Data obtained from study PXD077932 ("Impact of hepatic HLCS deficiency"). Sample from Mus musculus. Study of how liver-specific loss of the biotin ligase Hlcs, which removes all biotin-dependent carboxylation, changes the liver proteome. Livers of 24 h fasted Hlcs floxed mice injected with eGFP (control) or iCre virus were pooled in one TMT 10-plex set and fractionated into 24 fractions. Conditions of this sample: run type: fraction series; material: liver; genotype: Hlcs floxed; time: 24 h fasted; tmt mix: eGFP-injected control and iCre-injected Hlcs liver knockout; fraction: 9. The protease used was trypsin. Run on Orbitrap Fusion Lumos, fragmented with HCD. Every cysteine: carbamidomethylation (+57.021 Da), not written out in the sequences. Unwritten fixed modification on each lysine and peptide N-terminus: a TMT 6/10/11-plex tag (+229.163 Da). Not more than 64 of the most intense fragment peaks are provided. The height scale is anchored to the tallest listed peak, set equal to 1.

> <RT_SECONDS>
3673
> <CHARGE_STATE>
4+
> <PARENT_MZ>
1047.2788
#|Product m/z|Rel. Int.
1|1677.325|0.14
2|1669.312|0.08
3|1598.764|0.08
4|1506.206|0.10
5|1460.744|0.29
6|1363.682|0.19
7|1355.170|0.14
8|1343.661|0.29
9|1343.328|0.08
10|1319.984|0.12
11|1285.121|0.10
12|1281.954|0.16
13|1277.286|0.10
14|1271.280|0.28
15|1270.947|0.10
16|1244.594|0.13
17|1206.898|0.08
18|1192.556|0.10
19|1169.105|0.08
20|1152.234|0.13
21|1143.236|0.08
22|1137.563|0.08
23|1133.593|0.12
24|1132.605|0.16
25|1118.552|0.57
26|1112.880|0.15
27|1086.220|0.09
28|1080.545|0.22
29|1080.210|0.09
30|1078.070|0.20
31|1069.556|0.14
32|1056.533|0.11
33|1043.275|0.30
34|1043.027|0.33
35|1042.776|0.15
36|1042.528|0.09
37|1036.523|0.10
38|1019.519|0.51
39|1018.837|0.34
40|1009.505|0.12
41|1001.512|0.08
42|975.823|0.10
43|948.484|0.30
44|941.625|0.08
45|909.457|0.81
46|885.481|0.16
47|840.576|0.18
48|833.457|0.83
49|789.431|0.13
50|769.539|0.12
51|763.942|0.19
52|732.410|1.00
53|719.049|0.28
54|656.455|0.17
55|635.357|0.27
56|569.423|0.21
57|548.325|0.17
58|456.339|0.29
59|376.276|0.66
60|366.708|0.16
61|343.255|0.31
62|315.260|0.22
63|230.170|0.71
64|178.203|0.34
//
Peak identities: 732.410 y5+, 833.457 y6+, 909.457 b23+++, 230.170 whole tag, 376.276 y1+, 1118.552 b29+++, 1019.519 y8+, 1018.837 b26+++, 1043.027 precursor-NH3++++, 343.255 b1+, 1043.275 precursor-NH3++++ 13C, 948.484 y7+, 1460.744 y12+, 456.339 b2+, 1271.280 b34+++ 13C, 719.049 b18+++, 635.357 y4+, 315.260 a1+, 1080.545 b28+++ 13C, 569.423 b3+, 1078.070 b18++, 1363.682 b23++, 763.942 b12++, 840.576 b6+, 548.325 y3+, 656.455 b4+, 366.708 y5++, 1132.605 y9+, 885.481 b15++, 1281.954 y34+++, 1042.776 precursor-H2O++++, 1355.170 b23-NH3++, 1069.556 b18-NH3++, 1677.325 b29++, 1152.234 b30+++, 769.539 b5+, 1133.593 b19-NH3++, 1056.533 b27+++, 975.823 b25+++, 1270.947 b34+++, 1080.210 b28+++, 941.625 b7+, 1169.105 b20-NH3++, 1001.512 y8-H2O+
Leading candidate: ILISLATGNREEGGENRDQAQEDAQEIADTPSGDK, 0.99
Error: +0.8 ppm
Cleavages seen: 20 of 34
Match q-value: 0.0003
Observed mass: 4185.086 Da